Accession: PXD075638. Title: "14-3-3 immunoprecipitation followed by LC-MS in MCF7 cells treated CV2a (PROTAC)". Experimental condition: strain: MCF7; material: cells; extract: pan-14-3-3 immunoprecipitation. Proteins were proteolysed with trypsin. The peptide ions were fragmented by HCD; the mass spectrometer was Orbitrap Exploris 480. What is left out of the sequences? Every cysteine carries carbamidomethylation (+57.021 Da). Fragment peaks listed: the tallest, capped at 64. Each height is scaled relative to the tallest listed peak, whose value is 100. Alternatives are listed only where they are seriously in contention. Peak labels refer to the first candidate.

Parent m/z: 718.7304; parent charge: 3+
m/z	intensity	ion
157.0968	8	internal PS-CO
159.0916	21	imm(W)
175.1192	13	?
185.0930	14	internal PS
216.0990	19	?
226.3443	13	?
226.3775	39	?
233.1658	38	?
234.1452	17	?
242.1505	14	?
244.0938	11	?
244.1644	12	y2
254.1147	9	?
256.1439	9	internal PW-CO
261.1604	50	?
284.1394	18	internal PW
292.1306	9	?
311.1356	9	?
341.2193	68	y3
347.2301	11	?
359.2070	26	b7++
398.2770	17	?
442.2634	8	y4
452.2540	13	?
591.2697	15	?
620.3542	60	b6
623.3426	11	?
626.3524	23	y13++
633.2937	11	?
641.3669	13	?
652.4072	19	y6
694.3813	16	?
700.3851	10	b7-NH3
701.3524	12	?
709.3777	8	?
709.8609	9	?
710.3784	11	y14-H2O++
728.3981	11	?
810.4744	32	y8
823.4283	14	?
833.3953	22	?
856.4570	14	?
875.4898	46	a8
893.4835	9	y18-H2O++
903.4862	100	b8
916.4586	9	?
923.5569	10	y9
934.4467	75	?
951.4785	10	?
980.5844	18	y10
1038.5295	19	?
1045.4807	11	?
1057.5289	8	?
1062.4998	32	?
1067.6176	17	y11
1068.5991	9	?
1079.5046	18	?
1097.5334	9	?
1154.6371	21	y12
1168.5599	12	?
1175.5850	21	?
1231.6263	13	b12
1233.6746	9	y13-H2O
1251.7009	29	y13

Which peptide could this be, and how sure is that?
  RPPTPAPWPSSGLGTPLTPPK	0.99

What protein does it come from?
SH3KBP1-binding protein 1 (SHKBP1, Q8TBC3), residues 679 to 699.

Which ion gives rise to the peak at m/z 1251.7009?
You are looking at y13 at m/z 1251.7009, which corresponds to the last 13 residues (PSSGLGTPLTPPK), charge 1+.